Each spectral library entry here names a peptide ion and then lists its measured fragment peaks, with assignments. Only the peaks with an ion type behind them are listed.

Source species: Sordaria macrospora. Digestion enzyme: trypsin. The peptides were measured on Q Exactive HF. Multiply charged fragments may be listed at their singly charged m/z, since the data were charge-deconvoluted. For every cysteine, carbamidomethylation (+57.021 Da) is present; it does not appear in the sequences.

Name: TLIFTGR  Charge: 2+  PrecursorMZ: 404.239
187.144;100.00 = a2
593.342;62.40 = y5
86.097;53.81 = L/I immonium
480.257;41.43 = y4
215.139;32.42 = b2
175.119;25.24 = y1
120.081;17.88 = F immonium
249.124;12.05 = internal FT
333.188;11.87 = y3
231.113;11.71 = internal FT-H2O
74.061;4.55 = a1
158.093;4.42 = y1-NH3
215.115;4.06 = y2-NH3
316.163;3.99 = y3-NH3
232.142;3.20 = y2
463.228;1.57 = y4-NH3
Posterior probability: 0.99

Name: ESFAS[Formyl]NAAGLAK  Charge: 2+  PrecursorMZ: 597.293
120.081;100.00 = F immonium
759.402;30.71 = y8
830.439;29.54 = y9
86.097;24.95 = L/I immonium
129.103;22.42 = y1-H2O
346.140;19.49 = b3-H2O
388.257;15.99 = y4
199.072;15.21 = b2-H2O
218.151;14.62 = y2
147.113;14.27 = y1
84.045;13.23 = E-H2O immonium
459.295;13.20 = y5
84.082;11.69 = K-NH3 immonium
741.390;11.16 = y8-H2O
189.088;10.14 = a2
102.056;9.14 = a1
644.375;8.89 = y7
191.118;8.76 = internal FA-CO
217.082;8.67 = b2
130.087;7.70 = y1-NH3
530.330;6.90 = y6
219.114;5.41 = internal FA
201.123;5.26 = y2-NH3
977.507;4.89 = y10
Posterior probability: 0.90